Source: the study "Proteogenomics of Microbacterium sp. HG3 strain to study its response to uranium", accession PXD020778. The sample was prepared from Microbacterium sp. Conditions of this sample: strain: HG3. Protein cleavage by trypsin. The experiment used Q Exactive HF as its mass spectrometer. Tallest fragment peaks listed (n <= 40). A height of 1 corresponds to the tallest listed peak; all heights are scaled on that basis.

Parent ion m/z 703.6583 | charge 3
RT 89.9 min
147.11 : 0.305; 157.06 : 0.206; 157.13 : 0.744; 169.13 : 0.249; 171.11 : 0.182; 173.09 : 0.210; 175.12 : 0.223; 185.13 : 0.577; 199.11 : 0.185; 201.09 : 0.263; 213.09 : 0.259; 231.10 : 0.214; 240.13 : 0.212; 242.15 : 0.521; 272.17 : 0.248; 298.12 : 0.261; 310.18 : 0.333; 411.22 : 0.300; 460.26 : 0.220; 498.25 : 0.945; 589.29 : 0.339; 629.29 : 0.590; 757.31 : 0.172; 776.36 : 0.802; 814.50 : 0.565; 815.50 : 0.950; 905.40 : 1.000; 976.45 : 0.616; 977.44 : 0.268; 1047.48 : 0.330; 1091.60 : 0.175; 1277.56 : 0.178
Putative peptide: LAGMTGTAETEAAEFMSTYK
Estimated confidence: almost certain
Calculated mass: 2107.9442 Da
Error: +4.2 ppm
Explained intensity: 60%
Bonds covered: 11 of 19
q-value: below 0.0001
Order not shown by the fragments: L1-A2, M4-E9, T10-E11
Interpreted peaks: 147.11 is y1, 157.13 is a2, 173.09 is TA internal, 185.13 is b2, 201.09 is AE internal, 213.09 is ET-H2O internal, 231.10 is ET internal, 242.15 is b3, 310.18 is y2, 411.22 is y3, 498.25 is y4, 629.29 is y5, 776.36 is y6, 905.40 is y7, 1047.48 is y9, 1277.56 is y11